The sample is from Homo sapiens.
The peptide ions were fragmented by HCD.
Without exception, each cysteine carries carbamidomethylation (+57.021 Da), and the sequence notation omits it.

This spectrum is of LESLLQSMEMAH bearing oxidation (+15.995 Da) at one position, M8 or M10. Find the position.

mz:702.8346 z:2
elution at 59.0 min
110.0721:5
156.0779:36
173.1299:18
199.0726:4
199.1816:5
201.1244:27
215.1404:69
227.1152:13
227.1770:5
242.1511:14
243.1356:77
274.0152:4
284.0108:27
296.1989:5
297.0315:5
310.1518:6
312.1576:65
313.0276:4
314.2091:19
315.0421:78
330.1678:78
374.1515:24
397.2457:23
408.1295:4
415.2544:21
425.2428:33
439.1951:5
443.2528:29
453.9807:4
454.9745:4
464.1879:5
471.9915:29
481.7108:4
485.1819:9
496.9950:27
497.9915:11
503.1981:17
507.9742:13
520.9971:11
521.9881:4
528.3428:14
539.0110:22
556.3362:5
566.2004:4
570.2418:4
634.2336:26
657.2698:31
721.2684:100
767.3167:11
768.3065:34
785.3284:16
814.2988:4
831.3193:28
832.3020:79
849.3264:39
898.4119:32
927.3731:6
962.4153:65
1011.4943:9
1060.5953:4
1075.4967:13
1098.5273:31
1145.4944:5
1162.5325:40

A modification at M10 accounts for y(3) at 374.1515 and y(4) at 503.1981, whereas one at M8 does not. Result: site M10, LESLLQSMEM[+15.9949]AH.

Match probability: 99%
Identified fragments: {"imm(H)": 110.0721, "y(1)": 156.0779, "int SL-28": 173.1299, "int LL-28": 199.1816, "int SL": 201.1244, "a(2)": 215.1404, "y(2)": 227.1152, "int LL": 227.1770, "int LQ": 242.1511, "b(2)": 243.1356, "int SLL-18": 296.1989, "y(3)-64": 310.1518, "b(3)-18": 312.1576, "int SLL": 314.2091, "b(3)": 330.1678, "y(3)": 374.1515, "int MEM[+15.9949]": 408.1295, "a(4)": 415.2544, "b(4)-18": 425.2428, "y(4)-64": 439.1951, "b(4)": 443.2528, "y(8)^2": 481.7108, "y(4)-18": 485.1819, "y(4)": 503.1981, "a(5)": 528.3428, "b(5)": 556.3362, "y(5)-64": 570.2418, "y(5)": 634.2336, "y(6)-64": 657.2698, "y(6)": 721.2684, "y(7)-64": 785.3284, "y(7)-18": 831.3193, "y(7)-17": 832.3020, "y(7)": 849.3264, "y(8)-64": 898.4119, "y(8)": 962.4153, "y(9)-64": 1011.4943, "y(9)": 1075.4967, "y(10)-64": 1098.5273, "y(10)-17": 1145.4944, "y(10)": 1162.5325}